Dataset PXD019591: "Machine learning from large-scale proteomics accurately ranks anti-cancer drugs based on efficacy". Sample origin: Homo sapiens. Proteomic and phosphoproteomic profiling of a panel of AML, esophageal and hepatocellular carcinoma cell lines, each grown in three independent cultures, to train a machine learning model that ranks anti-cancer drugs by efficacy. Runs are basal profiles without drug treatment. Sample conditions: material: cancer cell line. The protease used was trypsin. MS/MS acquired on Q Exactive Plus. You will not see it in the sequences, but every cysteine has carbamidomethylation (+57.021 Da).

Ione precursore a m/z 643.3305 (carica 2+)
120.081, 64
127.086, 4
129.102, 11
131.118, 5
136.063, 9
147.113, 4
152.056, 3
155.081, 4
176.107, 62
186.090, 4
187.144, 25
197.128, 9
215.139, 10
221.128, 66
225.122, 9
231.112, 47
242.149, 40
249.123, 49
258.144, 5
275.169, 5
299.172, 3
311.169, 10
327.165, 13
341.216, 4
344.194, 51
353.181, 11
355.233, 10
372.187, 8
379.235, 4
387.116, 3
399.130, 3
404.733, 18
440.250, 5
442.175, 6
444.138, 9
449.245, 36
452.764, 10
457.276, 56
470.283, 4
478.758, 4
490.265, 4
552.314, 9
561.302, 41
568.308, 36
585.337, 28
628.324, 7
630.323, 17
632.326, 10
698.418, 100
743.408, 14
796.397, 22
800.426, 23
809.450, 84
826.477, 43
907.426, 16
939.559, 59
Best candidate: FTIQLQLS(+79.97)QK (confidence 0.99)
Mods: phosphorylation on S8; Molecular formula: C55H93N14O19P; Theoretical neutral mass: 1284.6479 Da; Precursor mass error: -1.1 ppm; Explained intensity: 60%; Bond coverage: 5 of 9; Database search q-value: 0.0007; Taxon: Homo sapiens; Measured neutral mass: 1284.646 Da; Order not fixed by the main ion series: F1-T2, I3-Q4, L5-L7
Peak identities:
| m/z | ion |
|---|---|
| 147.113 | y1 |
| 275.169 | y2 |
| 442.175 | y3 |
| 796.397 | y6 |
| 249.123 | b2 |
| 490.265 | b4 |
| 129.102 | y1-18 |
| 258.144 | y2-17 |
| 457.276 | y4-98 |
| 698.418 | y6-98 |
| 907.426 | y7-17 |
| 939.559 | y8-98 |
| 470.283 | y8-98(2+) |
| 231.112 | b2-18 |
| 344.194 | b3-18 |
| 585.337 | b5-18 |
| 826.477 | b7-18 |
| 221.128 | a2 |
| 187.144 | int. TI-28 |
| 197.128 | int. TI-18 |
| 215.139 | int. TI |
| 242.149 | int. IQ |
| 355.233 | int. IQL |
| 120.081 | imm F |